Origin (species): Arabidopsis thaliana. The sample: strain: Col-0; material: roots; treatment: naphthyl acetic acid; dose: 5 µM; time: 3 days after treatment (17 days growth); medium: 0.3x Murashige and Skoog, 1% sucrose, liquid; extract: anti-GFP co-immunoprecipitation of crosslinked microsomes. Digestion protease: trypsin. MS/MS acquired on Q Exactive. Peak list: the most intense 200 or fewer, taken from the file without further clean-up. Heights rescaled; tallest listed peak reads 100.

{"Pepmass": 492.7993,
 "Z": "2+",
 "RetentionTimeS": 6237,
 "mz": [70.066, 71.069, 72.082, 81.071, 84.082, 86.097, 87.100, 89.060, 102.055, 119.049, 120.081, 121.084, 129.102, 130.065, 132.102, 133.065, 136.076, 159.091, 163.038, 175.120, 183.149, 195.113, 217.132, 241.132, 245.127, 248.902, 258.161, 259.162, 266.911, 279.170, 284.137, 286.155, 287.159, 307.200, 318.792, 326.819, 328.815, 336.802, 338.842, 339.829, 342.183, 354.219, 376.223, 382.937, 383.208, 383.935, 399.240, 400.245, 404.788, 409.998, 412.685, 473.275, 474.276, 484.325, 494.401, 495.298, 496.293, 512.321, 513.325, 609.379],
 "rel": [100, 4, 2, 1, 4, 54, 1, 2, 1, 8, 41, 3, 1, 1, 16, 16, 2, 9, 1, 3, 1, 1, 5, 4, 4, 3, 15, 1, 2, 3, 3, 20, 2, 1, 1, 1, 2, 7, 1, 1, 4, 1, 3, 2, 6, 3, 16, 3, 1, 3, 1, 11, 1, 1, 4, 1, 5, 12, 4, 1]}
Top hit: WVILPPFL
How sure: confident, 99%
Next best: -
Mods: none | Chemical formula: C53H77N9O9 | Precursor mass error: -0.4 ppm | Bonds covered: 6 of 7 | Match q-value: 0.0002 | Residues whose order the peaks leave open: W1-V2
Ion assignments: 70.066 -> imm P, 71.069 -> imm P 13C, 72.082 -> imm V, 86.097 -> imm L/I, 87.100 -> imm L/I 13C, 120.081 -> imm F, 121.084 -> imm F 13C, 132.102 -> y1+, 159.091 -> imm W, 195.113 -> int(PP), 217.132 -> int(PF-CO), 245.127 -> int(PF), 258.161 -> a2+, 259.162 -> a2+ 13C, 279.170 -> y2+, 286.155 -> b2+, 287.159 -> b2+ 13C, 342.183 -> int(PPF), 376.223 -> y3+, 399.240 -> b3+, 400.245 -> b3+ 13C, 473.275 -> y4+, 474.276 -> y4+ 13C, 484.325 -> a4+, 512.321 -> b4+, 513.325 -> b4+ 13C, 609.379 -> b5+